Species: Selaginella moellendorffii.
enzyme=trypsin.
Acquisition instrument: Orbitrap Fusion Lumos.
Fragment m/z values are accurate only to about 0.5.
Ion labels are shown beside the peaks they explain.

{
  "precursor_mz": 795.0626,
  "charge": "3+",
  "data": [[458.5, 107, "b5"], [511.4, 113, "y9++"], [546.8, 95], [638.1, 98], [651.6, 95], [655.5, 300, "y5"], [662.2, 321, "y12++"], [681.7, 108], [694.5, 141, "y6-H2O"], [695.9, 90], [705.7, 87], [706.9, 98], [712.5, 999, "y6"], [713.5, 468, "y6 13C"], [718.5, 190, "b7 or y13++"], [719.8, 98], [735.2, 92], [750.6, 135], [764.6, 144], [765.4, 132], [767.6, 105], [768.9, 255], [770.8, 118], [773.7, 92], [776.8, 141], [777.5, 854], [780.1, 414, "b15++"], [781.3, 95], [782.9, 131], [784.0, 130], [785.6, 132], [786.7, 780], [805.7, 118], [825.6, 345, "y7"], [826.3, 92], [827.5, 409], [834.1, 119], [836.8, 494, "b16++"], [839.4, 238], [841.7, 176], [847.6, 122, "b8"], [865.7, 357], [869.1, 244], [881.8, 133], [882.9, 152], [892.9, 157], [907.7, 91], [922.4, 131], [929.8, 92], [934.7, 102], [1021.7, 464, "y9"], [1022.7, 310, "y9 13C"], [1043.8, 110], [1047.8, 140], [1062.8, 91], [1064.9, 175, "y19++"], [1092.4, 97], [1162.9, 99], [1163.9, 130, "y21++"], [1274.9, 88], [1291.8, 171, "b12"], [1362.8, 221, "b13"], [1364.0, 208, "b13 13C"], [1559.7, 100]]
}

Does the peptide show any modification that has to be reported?
None to report.

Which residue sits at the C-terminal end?
Residue: arginine (R).

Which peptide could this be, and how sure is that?
GVVSDLFETLTEAPVLGSDDYR - 99%

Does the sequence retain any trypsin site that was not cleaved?
Missed cleavages: none.

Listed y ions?
y5, y6, y7, y9, y12, y19 and y21.

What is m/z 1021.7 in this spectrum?
The annotation at m/z 1021.7 is y9, which stands for the last 9 residues (PVLGSDDYR), charge 1+.

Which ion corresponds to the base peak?
The peak at m/z 712.5 is assigned to y6, which represents the last 6 residues (GSDDYR), charge 1+.